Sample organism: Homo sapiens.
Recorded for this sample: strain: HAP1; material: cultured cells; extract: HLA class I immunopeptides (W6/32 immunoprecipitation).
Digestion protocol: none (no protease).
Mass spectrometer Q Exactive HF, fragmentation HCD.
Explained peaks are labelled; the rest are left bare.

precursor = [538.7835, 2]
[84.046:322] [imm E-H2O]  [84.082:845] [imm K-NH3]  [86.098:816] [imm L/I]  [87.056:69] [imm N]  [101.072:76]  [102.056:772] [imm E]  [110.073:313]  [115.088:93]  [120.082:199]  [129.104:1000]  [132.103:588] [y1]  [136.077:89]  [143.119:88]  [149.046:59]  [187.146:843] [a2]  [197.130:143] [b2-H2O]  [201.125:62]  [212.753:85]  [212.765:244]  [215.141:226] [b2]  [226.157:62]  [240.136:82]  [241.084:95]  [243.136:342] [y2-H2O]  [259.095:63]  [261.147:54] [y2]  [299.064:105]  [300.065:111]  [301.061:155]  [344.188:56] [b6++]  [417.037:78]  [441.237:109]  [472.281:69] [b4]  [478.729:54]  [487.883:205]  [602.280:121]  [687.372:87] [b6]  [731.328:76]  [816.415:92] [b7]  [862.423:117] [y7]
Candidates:
* TLKETNEEL	98%
Modifications: none | Elemental formula: C45H77N11O19 | Theoretical neutral mass: 1075.5397 Da | Precursor mass error: +11.8 ppm | Explained intensity: 60% | Protein match: Protein Hook homolog 1 (HOOK1, Q9UJC3) | Neutral mass: 1075.552 Da | Order not shown by the fragments: T1-L2, K3-E4, T5-N6